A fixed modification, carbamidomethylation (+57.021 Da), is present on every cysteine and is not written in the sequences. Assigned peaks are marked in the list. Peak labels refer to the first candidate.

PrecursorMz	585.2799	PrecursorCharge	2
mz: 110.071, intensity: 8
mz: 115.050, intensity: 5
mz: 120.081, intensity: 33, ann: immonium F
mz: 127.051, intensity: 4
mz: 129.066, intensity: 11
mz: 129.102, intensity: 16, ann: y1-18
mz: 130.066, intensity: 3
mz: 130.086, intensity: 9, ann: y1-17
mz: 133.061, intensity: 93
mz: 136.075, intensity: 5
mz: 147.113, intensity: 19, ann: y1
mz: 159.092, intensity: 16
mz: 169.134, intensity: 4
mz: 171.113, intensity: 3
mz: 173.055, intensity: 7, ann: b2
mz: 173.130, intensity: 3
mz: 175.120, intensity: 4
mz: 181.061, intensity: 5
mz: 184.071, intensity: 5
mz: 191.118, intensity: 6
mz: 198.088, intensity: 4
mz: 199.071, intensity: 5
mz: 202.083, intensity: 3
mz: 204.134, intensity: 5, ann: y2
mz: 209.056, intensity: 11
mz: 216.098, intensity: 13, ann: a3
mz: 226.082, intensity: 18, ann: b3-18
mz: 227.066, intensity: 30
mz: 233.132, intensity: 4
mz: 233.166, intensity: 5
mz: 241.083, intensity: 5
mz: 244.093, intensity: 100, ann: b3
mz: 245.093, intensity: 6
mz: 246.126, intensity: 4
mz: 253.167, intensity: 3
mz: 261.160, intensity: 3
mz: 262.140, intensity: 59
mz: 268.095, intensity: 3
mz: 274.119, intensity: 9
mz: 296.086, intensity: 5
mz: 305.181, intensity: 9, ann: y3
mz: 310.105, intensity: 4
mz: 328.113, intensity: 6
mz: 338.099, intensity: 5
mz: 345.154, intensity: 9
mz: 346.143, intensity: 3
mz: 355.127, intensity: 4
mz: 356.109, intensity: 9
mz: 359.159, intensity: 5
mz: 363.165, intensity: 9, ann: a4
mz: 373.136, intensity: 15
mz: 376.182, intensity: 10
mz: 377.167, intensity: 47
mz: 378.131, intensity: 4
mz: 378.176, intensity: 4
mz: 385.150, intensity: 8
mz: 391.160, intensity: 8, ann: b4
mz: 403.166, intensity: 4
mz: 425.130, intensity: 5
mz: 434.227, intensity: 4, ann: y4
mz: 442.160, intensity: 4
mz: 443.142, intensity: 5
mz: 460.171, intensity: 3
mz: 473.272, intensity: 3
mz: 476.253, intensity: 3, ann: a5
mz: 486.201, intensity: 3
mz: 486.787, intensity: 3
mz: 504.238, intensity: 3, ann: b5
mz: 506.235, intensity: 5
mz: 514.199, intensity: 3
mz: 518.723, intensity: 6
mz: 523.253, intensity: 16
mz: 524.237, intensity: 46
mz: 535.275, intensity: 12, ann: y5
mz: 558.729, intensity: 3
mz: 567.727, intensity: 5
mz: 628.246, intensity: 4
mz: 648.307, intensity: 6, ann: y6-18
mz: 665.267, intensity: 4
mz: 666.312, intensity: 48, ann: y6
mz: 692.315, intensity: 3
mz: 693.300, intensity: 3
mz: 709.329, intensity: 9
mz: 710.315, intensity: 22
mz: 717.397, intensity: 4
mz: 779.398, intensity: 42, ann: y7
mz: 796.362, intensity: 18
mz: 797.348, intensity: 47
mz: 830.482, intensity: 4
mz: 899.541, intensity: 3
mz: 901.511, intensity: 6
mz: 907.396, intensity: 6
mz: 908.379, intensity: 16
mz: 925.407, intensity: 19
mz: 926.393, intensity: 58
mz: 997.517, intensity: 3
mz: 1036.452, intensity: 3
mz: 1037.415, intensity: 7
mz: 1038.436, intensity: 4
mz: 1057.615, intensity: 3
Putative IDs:
- GDAFIMTETGK: confident, 99%
Elemental formula: C50H80N12O18S
Calculated mass: 1168.5434 Da
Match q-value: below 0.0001
Precursor neutral mass: 1168.545 Da
Residues the ladder does not order: G1-D2
Another precursor seems to contribute: DQESWFNDK/2 at m/z 584.75, with y2 262.14, b3 373.14, y3 376.18, y4 523.25, y5 709.33, y6 796.36, y7 925.41

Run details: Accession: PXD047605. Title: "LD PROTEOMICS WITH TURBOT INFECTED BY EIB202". The biological material was derived from Scophthalmus maximus. Protein digestion was performed with trypsin. The instrument in this experiment was Q Exactive HF; ions were fragmented by HCD.